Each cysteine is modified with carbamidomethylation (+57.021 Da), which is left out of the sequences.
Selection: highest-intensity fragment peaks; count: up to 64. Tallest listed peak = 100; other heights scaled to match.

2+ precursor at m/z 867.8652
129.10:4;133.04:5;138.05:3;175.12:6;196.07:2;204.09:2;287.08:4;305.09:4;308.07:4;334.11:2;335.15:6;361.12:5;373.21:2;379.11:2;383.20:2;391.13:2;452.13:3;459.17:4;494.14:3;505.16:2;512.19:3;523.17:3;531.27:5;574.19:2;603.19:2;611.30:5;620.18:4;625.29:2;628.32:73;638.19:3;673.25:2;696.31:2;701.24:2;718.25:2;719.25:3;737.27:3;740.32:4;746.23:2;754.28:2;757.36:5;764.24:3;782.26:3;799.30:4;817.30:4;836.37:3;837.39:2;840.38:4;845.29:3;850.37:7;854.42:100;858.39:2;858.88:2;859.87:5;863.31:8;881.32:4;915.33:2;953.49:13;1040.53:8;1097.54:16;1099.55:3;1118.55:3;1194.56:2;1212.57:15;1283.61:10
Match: GSCM[+15.9949]ADGSVPEPPVCR [0.99]
PTMs: oxidation on M4
Error: -0.7 ppm
Explained intensity: 78%
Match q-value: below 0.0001
Taxon: Dicentrarchus labrax
Order not fixed by the main ion series: G1-C3, P13-V14
Fragment annotation:
  175.12 y1
  335.15 y2
  531.27 y4
  628.32 y5
  757.36 y6
  854.42 y7
  953.49 y8
  1040.53 y9
  1097.54 y10
  1212.57 y11
  1283.61 y12
  305.09 b3
  452.13 b4
  523.17 b5
  638.19 b6
  881.32 b9
  611.30 y5-NH3
  837.39 y7-NH3
  1194.56 y11-H2O
  287.08 b3-H2O
  459.17 b5-CH4SO
  505.16 b5-H2O
  574.19 b6-CH4SO
  620.18 b6-H2O
  718.25 b8-CH4SO
  764.24 b8-H2O
  863.31 b9-H2O
  308.07 internal CM[+15.9949]
  334.11 internal M[+15.9949]AD
  379.11 internal CM[+15.9949]A
  391.13 internal M[+15.9949]ADG
  494.14 internal CM[+15.9949]AD
  133.04 Imm-C(cam)

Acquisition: Organism(s): Dicentrarchus labrax. Sample conditions: material: blood serum. Digestion of the proteins employed trypsin. MS instrument: Orbitrap Exploris 480.